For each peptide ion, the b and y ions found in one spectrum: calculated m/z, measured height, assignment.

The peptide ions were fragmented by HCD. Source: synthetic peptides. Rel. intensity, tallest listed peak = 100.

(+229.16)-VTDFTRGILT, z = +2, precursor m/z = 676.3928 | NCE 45
120.066 → 4 y1
233.150 → 7 y2
329.239 → 33 b1
430.286 → 12 b2
475.269 → 18 b6++
503.780 → 11 b7++
545.313 → 100 b3
559.356 → 7 y5
616.864 → 2 b9++
660.404 → 12 y6
692.382 → 34 b4
793.429 → 18 b5
807.472 → 31 y7
922.499 → 7 y8
1023.547 → 8 y9

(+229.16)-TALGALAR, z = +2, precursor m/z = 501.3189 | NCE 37
175.119 → 77 y1
246.156 → 5 y2
331.218 → 12 b1
402.255 → 18 b2
430.277 → 8 y4
487.299 → 10 y5
515.339 → 17 b3
572.361 → 47 b4
600.383 → 11 y6
643.398 → 100 b5
671.420 → 26 y7
756.482 → 39 b6

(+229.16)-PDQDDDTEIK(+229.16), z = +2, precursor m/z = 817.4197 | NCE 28
376.276 → 62 y1
442.250 → 100 b2
489.360 → 39 y2
570.308 → 12 b3
618.402 → 9 y3
685.335 → 52 b4
719.450 → 79 y4
800.362 → 50 b5
834.477 → 44 y5
915.389 → 66 b6
949.504 → 33 y6
1016.437 → 4 b7
1145.480 → 24 b8
1192.589 → 29 y8
1258.564 → 18 b9

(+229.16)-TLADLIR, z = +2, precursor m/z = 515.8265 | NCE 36
175.119 → 47 y1
288.203 → 3 y2
331.218 → 9 b1
401.287 → 59 y3
444.302 → 7 b2
515.339 → 23 b3
587.351 → 5 y5
630.366 → 100 b4
700.435 → 10 y6
743.450 → 44 b5
856.534 → 11 b6

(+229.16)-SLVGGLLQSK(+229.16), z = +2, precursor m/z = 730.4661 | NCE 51
317.202 → 100 b1
376.276 → 10 y1
430.286 → 49 b2
463.308 → 12 y2
529.355 → 17 b3
586.376 → 20 b4
591.366 → 5 y3
643.398 → 33 b5
704.450 → 2 y4
756.482 → 6 b6
869.566 → 1 b7